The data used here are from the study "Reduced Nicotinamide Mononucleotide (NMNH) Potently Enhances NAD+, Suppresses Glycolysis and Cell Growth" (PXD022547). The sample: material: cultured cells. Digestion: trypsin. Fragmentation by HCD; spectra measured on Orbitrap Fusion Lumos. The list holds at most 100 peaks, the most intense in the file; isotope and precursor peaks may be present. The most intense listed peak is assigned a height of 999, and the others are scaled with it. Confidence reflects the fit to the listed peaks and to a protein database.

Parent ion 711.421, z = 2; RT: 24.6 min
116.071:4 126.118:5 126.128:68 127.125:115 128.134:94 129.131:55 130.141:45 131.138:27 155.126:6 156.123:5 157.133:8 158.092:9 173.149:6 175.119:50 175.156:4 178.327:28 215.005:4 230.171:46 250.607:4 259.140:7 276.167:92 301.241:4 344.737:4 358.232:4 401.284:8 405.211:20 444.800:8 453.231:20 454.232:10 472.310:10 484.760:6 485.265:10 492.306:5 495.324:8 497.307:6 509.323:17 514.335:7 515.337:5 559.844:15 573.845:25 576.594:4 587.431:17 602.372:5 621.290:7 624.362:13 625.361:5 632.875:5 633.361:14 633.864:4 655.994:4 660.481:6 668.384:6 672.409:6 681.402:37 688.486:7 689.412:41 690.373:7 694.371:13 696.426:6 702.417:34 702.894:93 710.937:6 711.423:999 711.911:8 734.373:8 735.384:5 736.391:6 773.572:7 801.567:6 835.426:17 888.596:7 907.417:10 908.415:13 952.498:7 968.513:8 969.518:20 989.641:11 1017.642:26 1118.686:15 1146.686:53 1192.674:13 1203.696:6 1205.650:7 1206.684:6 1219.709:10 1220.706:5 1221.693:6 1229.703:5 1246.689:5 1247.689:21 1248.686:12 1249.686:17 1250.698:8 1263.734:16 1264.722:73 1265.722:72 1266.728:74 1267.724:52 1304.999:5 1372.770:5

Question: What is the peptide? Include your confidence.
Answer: [TMT6plex]-K[TMT6plex]TLSEETR (very high, 99%)

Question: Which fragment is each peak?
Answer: {"175.12": "y1 +R", "276.17": "y2 +T", "405.21": "y3 +E", "621.29": "y5 +SE", "734.37": "y6 +L", "835.43": "y7 +T", "587.43": "b1 +[TMT6plex]-K[TMT6plex]", "688.49": "b2 +T", "801.57": "b3 +L", "888.60": "b4 +S", "444.80": "b4^2", "1017.64": "b5 +E", "509.32": "b5^2", "1146.69": "b6 +E", "573.85": "b6^2", "624.36": "b7^2 +T", "158.09": "y1-NH3", "259.14": "y2-NH3", "1229.70": "b7-H2O", "660.48": "a2", "773.57": "a3", "989.64": "a5", "1118.69": "a6", "702.42": "p-H2O^2", "711.42": "p^2", "230.17": "tag ion", "126.12": "tag reporter", "126.13": "tag reporter", "127.13": "tag reporter", "128.13": "tag reporter", "129.13": "tag reporter", "130.14": "tag reporter", "131.14": "tag reporter"}

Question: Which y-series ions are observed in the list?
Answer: y1, y2, y3, y5, y6 and y7.

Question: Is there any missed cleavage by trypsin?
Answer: Count: 1. Location: after K1.

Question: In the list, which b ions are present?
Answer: b1, b2, b3, b4, b5, b6 and b7.